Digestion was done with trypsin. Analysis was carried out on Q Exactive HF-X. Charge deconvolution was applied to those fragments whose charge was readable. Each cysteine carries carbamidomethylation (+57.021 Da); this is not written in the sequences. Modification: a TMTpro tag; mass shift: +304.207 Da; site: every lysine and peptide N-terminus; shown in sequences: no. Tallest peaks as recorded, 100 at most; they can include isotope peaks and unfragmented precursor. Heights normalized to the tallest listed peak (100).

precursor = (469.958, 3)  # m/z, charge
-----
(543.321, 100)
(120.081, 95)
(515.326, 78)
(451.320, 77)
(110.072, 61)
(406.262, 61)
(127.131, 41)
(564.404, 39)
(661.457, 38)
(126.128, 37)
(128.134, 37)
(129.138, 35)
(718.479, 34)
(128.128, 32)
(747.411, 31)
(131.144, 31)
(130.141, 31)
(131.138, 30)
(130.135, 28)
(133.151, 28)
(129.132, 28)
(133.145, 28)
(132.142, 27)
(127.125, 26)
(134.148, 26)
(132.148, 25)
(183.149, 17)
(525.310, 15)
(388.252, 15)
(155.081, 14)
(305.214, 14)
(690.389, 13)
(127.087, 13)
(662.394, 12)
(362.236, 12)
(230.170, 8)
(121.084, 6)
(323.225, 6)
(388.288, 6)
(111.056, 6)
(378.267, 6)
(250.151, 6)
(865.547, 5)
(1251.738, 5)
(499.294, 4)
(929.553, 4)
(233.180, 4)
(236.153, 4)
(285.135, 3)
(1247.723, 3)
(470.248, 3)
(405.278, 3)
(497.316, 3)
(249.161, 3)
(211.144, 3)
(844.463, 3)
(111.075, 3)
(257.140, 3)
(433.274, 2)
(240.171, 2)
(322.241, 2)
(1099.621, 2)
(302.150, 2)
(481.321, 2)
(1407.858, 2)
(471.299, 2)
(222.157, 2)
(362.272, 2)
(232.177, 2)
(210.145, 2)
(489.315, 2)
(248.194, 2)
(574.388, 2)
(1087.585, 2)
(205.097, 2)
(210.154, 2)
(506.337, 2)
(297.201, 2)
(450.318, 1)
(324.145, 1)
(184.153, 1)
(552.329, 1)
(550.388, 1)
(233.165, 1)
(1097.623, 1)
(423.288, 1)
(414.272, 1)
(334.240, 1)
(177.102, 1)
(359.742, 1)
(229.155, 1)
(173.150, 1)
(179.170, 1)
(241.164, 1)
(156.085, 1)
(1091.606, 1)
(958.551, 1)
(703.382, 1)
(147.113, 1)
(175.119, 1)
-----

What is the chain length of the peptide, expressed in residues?
Number of residues: 7.

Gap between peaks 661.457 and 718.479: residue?
Observed difference: 57.022. Matching residue: glycine (G). Residue mass: 57.021.

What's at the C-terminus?
K, that is, lysine.

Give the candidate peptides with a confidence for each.
THFGPLK
Posterior probability: 99%

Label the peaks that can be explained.
- H immonium, 110.072
- H immonium 13C, 111.075
- F immonium, 120.081
- F immonium 13C, 121.084
- reporter ion, 126.128
- int(GP-CO), 127.087
- reporter ion, 127.125
- reporter ion, 127.131
- reporter ion, 128.128
- reporter ion, 128.134
- reporter ion, 129.132
- reporter ion, 129.138
- reporter ion, 130.135
- reporter ion, 130.141
- reporter ion, 131.138
- reporter ion, 131.144
- reporter ion, 132.142
- reporter ion, 132.148
- reporter ion, 133.145
- reporter ion, 133.151
- reporter ion, 134.148
- int(GP), 155.081
- int(GP) 13C, 156.085
- int(FG-CO), 177.102
- int(PL-CO), 183.149
- int(PL-CO) 13C, 184.153
- int(FG), 205.097
- int(PL), 211.144
- int(HF-CO), 257.140
- int(HF), 285.135
- int(FGP), 302.150
- tag ion, 305.214
- y4++, 359.742
- a1+, 378.267
- b1+, 406.262
- y5++, 433.274
- y1+, 451.320
- a2+, 515.326
- b2-H2O+, 525.310
- b2+, 543.321
- y2+, 564.404
- y3+, 661.457
- a3+, 662.394
- b3+, 690.389
- y4+, 718.479
- b4+, 747.411
- b5+, 844.463
- y5+, 865.547
- p+, 1407.858